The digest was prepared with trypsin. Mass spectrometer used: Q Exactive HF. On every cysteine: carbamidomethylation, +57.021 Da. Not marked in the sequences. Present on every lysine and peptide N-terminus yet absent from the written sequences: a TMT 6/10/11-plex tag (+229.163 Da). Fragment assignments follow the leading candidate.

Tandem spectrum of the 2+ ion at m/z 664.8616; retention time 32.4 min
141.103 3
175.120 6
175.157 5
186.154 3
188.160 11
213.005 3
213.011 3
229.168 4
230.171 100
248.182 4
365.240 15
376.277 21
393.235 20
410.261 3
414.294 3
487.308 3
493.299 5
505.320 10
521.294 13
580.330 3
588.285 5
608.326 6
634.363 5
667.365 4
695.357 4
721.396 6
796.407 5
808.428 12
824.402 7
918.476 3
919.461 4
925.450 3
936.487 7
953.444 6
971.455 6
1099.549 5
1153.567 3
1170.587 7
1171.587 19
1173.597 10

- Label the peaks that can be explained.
  376.277 y1; 505.320 y2; 634.363 y3; 721.396 y4; 808.428 y5; 936.487 y6; 393.235 b1; 521.294 b2; 608.326 b3; 695.357 b4; 824.402 b5; 953.444 b6; 487.308 y2-H2O; 918.476 y6-H2O; 919.461 y6-NH3; 365.240 a1; 493.299 a2; 580.330 a3; 667.365 a4; 796.407 a5; 925.450 a6; 230.171 tag ion

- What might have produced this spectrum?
  YQSSEEK [almost certain, 99%]

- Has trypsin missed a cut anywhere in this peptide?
  Missed cleavages: none.